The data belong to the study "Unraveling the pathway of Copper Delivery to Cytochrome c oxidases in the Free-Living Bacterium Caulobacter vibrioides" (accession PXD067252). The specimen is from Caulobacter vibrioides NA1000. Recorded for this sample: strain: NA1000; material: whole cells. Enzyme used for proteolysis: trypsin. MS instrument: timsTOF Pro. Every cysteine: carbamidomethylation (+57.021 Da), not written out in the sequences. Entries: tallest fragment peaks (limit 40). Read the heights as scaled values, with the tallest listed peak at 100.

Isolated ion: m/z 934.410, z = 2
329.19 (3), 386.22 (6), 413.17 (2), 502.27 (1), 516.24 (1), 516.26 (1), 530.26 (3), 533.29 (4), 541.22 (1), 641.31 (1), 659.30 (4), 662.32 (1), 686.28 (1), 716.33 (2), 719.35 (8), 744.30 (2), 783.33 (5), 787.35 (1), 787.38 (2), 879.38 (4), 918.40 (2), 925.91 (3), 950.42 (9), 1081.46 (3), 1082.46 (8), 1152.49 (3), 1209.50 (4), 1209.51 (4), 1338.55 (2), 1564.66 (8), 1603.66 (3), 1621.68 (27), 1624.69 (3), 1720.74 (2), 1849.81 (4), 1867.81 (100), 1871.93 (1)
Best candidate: FVGPEEGAMACGEFGPGR
Certainty: 0.99
Competing matches: n/a
Modified residues: only the fixed ones | Theoretical neutral mass: 1866.8029 Da | Cleavages seen: 14 of 17 | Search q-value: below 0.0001 | From protein: Coenzyme A biosynthesis bifunctional protein CoaBC (coaBC, A0A0H3CEG5) | Protein positions: 146-163 | Taxon: Caulobacter vibrioides | Observed mass: 1866.805 Da
Explained peaks:
329.19 3 y3+
386.22 6 y4+
413.17 2 int. GPEE
502.27 1 a5+
516.24 1 none
516.26 1 y5-NH3+
530.26 3 b5+
533.29 4 y5+
541.22 1 y10++
641.31 1 b6-H2O+
659.30 4 b6+
662.32 1 y6+
686.28 1 none
716.33 2 b7+
719.35 8 y7+
744.30 2 none
783.33 5 none
787.35 1 b8+
787.38 2 none
879.38 4 y8+
918.40 2 b9+
925.91 3 precursor-NH3++
950.42 9 y9+
1081.46 3 y10+
1082.46 8 none
1152.49 3 y11+
1209.50 4 none
1209.51 4 y12+
1338.55 2 y13+
1564.66 8 y15+
1603.66 3 y16-H2O+
1621.68 27 y16+
1624.69 3 none
1720.74 2 y17+
1849.81 4 none
1867.81 100 precursor+
1871.93 1 none